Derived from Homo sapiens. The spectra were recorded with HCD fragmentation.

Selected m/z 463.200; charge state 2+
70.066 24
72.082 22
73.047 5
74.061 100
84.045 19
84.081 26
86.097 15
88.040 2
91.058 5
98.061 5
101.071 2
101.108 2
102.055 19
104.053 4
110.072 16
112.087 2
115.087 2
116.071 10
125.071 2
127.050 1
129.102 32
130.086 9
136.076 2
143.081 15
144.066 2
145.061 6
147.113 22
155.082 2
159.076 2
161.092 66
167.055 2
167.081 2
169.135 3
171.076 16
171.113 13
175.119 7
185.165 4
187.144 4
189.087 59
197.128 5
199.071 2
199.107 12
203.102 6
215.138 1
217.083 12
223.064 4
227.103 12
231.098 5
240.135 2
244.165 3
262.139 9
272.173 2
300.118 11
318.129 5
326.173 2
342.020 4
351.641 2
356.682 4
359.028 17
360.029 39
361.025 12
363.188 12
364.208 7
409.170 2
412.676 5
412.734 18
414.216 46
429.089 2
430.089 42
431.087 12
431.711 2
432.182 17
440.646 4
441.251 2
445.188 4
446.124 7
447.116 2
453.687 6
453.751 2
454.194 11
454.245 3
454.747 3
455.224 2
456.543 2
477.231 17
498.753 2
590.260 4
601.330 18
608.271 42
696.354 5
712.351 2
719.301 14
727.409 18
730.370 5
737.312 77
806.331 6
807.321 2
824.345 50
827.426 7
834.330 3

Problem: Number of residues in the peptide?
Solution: A total of 8 residues.

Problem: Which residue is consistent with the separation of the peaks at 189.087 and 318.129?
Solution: Taking the difference yields 129.042, in agreement with glutamate (E), residue mass 129.043.

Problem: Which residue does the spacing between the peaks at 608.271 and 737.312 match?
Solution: The interval measures 129.041 and matches glutamate (E), residue mass 129.043.

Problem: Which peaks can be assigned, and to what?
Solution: 147.113 -> y1, 262.139 -> y2, 363.188 -> y3, 477.231 -> y4, 608.271 -> y5, 737.312 -> y6, 824.345 -> y7, 412.676 -> y7²⁺, 189.087 -> b2, 318.129 -> b3, 129.102 -> y1-H2O, 130.086 -> y1-NH3, 590.260 -> y5-H2O, 719.301 -> y6-H2O, 806.331 -> y7-H2O, 807.321 -> y7-NH3, 171.076 -> b2-H2O, 300.118 -> b3-H2O, 74.061 -> a1, 161.092 -> a2, 454.194 -> p-H2O²⁺, 199.071 -> internal SE-H2O, 217.083 -> internal SE, 84.045 -> imm. E-H2O, 84.081 -> imm. K-NH3, 88.040 -> imm. D, 101.108 -> imm. K, 102.055 -> imm. E, 104.053 -> imm. M

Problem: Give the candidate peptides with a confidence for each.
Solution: TSEMNTDK
Certainty: near certain, 99%
Also possible: -

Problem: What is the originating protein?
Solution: 60S ribosomal export protein NMD3 (NMD3, Q96D46), residues 350 to 357.